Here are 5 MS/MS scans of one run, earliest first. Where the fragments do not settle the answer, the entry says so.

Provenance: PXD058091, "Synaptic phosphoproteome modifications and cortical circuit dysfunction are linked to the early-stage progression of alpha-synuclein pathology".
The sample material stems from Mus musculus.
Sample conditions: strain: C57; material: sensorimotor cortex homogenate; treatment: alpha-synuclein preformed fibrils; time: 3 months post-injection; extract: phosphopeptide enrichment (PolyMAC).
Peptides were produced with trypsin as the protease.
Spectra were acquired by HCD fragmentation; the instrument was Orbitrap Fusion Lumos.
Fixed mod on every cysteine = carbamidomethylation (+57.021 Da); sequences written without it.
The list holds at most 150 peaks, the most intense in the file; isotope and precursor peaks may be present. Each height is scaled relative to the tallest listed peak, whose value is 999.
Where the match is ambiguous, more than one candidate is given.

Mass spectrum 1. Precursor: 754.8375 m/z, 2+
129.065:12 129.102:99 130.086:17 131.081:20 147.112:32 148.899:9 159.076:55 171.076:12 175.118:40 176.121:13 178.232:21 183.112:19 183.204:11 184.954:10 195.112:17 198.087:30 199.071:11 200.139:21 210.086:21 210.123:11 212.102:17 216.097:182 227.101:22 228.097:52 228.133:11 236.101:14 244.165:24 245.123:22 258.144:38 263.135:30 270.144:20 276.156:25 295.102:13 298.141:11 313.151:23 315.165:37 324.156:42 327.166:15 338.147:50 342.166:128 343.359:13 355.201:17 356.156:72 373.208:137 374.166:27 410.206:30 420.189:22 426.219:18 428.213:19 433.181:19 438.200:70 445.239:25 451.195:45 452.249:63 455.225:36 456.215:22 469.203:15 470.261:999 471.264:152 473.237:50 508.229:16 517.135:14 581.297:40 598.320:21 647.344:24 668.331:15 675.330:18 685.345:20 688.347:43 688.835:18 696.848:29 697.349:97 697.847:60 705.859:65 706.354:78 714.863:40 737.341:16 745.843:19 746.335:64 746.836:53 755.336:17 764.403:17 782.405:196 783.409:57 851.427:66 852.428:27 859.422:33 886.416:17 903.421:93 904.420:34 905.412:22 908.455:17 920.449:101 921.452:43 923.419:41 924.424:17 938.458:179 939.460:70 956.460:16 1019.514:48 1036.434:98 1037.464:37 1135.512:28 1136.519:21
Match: GTSQVSS(+79.97)PSQPPEK
Conf.: almost certain
Taxon: Mus musculus | Stretches of unproven order: G1-T2, S3-Q4, S6-S7
Ions assigned:
| m/z | ion |
|---|---|
| 129.102 | y1-H2O |
| 130.086 | y1-NH3 |
| 131.081 | a2 |
| 147.112 | y1 |
| 159.076 | b2 |
| 195.112 | PP internal |
| 198.087 | SQ-H2O internal |
| 200.139 | QV-CO internal |
| 216.097 | SQ internal |
| 227.101 | PE internal |
| 228.097 | b3-H2O |
| 228.133 | QV internal |
| 258.144 | y2-H2O |
| 276.156 | y2 |
| 313.151 | PSQ internal |
| 315.165 | SQV internal |
| 324.156 | PPE internal |
| 355.201 | y3-H2O |
| 356.156 | b4-H2O |
| 373.208 | y3 |
| 374.166 | b4 |
| 410.206 | PSQP internal |
| 426.219 | y8-H3PO4²⁺ |
| 445.239 | a5 |
| 452.249 | y4-H2O |
| 455.225 | b5-H2O |
| 456.215 | b5-NH3 |
| 470.261 | y4 |
| 471.264 | y4 13C |
| 473.237 | b5 |
| 581.297 | y5-NH3 |
| 598.320 | y5 |
| 668.331 | y6-NH3 |
| 685.345 | y6 |
| 764.403 | y7-H2O |
| 782.405 | y7 |
| 783.409 | y7 13C |
| 851.427 | y8-H3PO4 |
| 852.428 | y8-H3PO4 13C |
| 938.458 | y9-H3PO4 |
| 939.460 | y9-H3PO4 13C |
| 1036.434 | y9 |
| 1135.512 | y10 |
| 1136.519 | y10 13C |

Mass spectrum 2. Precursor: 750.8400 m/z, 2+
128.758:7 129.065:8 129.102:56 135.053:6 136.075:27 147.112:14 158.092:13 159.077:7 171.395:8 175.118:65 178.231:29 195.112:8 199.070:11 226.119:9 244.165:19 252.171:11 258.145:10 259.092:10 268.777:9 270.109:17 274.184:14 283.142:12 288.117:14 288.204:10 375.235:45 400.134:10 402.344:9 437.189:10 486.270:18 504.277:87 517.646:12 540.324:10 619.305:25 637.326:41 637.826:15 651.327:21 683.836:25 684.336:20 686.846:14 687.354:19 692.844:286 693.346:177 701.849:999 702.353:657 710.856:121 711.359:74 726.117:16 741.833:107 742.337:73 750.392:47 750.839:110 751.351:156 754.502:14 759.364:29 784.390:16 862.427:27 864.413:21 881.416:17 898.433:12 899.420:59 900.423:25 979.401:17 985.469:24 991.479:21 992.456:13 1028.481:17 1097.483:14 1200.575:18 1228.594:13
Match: ESALSRAS(+79.97)DESLR
Conf.: more likely than not
Runners-up: ESALS(+79.97)RASDESLR (less likely)
The fragments leave the site open.
Taxon: Mus musculus
Ions assigned for the leading candidate:
| m/z | ion |
|---|---|
| 158.092 | y1-NH3 |
| 159.077 | SA internal |
| 175.118 | y1 |
| 199.070 | b2-H2O |
| 270.109 | b3-H2O |
| 288.117 | b3 |
| 288.204 | y2 |
| 375.235 | y3 |
| 486.270 | y4-H2O |
| 504.277 | y4 |
| 619.305 | y5 |
| 637.326 | y12-H3PO4²⁺ |
| 637.826 | y12-H3PO4²⁺ 13C |
| 701.849 | precursor-H3PO4²⁺ |
| 702.353 | precursor-H3PO4²⁺ 13C |
| 741.833 | precursor-H2O²⁺ |
| 742.337 | precursor-H2O²⁺ 13C |
| 750.839 | precursor²⁺ |
| 759.364 | y7-H3PO4 |
| 784.390 | b8-H3PO4 |
| 899.420 | b9-H3PO4 |
| 900.423 | b9-H3PO4 13C |

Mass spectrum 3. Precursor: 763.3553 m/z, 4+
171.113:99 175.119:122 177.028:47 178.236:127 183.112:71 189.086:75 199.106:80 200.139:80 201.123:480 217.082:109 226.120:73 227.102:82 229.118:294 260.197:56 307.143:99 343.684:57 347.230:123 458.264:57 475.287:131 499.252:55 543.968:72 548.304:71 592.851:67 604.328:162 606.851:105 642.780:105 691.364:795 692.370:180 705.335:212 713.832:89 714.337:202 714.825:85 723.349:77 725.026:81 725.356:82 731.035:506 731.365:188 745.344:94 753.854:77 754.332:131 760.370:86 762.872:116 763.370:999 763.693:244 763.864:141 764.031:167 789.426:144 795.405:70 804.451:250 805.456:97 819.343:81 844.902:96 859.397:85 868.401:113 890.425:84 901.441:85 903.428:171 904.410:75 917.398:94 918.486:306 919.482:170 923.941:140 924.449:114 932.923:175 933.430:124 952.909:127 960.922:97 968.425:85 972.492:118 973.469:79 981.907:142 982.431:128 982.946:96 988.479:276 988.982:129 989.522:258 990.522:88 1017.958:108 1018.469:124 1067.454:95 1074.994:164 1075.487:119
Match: VESEES(+79.97)GDEEGKKHGGGGIVANLSEQSLK
Conf.: about even
Runners-up: VES(+79.97)EESGDEEGKKHGGGGIVANLSEQSLK (about even)
The fragments leave the site open.
Taxon: Mus musculus
Ions assigned for the leading candidate:
| m/z | ion |
|---|---|
| 171.113 | GI internal |
| 189.086 | ES-CO internal |
| 201.123 | a2 |
| 217.082 | ES internal |
| 229.118 | b2 |
| 260.197 | y2 |
| 347.230 | y3 |
| 458.264 | y4-NH3 |
| 475.287 | y4 |
| 604.328 | y5 |
| 691.364 | y6 |
| 692.370 | y6 13C |
| 804.451 | y7 |
| 805.456 | y7 13C |
| 819.343 | b16-H3PO4²⁺ |
| 918.486 | y8 |
| 919.482 | y8 13C |
| 932.923 | b19-H3PO4²⁺ |
| 933.430 | b19-H3PO4²⁺ 13C |
| 972.492 | y9-NH3 |
| 981.907 | b19²⁺ |
| 989.522 | y9 |
| 990.522 | y9 13C |
| 1017.958 | b21-H3PO4²⁺ |
| 1018.469 | b21-H3PO4²⁺ 13C |
| 1074.994 | b22-H3PO4²⁺ |
| 1075.487 | b22-H3PO4²⁺ 13C |

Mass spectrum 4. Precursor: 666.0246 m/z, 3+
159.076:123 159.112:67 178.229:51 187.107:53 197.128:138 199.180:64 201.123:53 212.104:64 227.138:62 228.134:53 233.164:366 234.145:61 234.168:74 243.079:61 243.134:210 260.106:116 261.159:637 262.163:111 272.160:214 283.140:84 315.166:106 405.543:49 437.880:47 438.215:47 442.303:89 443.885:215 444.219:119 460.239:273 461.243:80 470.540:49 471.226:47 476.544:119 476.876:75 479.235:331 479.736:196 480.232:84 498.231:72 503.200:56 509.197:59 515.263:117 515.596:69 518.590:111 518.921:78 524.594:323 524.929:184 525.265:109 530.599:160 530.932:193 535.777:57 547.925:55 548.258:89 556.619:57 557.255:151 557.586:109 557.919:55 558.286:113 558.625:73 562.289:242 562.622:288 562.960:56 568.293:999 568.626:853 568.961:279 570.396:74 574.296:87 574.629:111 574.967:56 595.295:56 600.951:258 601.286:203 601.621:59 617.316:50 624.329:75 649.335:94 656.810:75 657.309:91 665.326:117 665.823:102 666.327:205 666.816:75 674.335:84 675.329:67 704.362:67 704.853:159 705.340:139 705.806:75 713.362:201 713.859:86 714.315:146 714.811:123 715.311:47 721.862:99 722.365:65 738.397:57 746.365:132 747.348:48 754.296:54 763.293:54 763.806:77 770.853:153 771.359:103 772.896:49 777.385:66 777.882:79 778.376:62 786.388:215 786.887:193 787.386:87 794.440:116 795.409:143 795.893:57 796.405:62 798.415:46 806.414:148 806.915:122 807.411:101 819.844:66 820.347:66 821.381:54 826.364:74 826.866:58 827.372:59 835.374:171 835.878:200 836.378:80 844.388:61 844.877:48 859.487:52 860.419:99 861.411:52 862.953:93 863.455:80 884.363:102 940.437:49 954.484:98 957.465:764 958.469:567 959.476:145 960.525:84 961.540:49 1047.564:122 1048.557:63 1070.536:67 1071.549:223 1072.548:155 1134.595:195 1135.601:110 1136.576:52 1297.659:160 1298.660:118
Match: SALLSVQYSSTSSDKPVVK
Conf.: highly likely
Taxon: Mus musculus | Stretches of unproven order: S1-A2, S5-V6, S12-D14, P16-K19
Ions assigned:
| m/z | ion |
|---|---|
| 159.076 | b2 |
| 272.160 | b3 |
| 442.303 | y4 |
| 570.396 | y5 |
| 649.335 | y12²⁺ |
| 704.362 | y13-H2O²⁺ |
| 704.853 | y13-NH3²⁺ |
| 713.362 | y13²⁺ |
| 713.859 | y13²⁺ 13C |
| 777.882 | b15²⁺ |
| 806.414 | y15²⁺ |
| 806.915 | y15²⁺ 13C |
| 807.411 | y15²⁺ 13C2 |
| 859.487 | y8 |
| 862.953 | y16²⁺ |
| 863.455 | y16²⁺ 13C |
| 960.525 | y9 |
| 1047.564 | y10 |
| 1134.595 | y11 |
| 1135.601 | y11 13C |
| 1297.659 | y12 |
| 1298.660 | y12 13C |
Probable second peptide in the scan: FLIPNASQPESK, charge 2, m/z 665.86; its peaks: y2 234.145, b2 261.159, y4 460.239, y6 675.329, y7 746.365, y9 957.465

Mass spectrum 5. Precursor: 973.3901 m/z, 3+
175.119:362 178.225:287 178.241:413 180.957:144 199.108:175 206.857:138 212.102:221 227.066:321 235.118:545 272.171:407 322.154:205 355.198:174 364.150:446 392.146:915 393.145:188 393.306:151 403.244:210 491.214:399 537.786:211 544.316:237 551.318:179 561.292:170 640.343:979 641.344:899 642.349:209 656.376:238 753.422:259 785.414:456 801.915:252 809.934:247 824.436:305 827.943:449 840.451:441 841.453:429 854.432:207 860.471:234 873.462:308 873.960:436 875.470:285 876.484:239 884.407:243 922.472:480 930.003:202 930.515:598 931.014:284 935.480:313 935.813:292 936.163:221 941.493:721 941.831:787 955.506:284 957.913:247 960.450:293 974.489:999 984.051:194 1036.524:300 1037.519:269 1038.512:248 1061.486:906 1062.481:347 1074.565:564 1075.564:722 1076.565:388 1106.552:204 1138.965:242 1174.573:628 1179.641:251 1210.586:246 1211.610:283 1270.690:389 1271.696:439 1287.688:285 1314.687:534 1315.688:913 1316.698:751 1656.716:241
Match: (+42.01)-SDFVES(+79.97)EAEESEEEYNHEGEVVPR
Conf.: about even
Runners-up: (+42.01)-SDFVESEAEES(+79.97)EEEYNHEGEVVPR (about even); (+42.01)-SDFVESEAEESEEEY(+79.97)NHEGEVVPR (less likely)
The fragments leave the site open.
Taxon: Mus musculus
Ions assigned for the leading candidate:
| m/z | ion |
|---|---|
| 175.119 | y1 |
| 227.066 | b2-H2O |
| 272.171 | y2 |
| 364.150 | a3 |
| 392.146 | b3 |
| 393.145 | b3 13C |
| 491.214 | b4 |
| 656.376 | y6 |
| 785.414 | y7 |
| 922.472 | y8 |
| 957.913 | y16-NH3²⁺ |
| 1036.524 | y9 |
| 1037.519 | y9 13C |
| 1656.716 | y14-NH3 |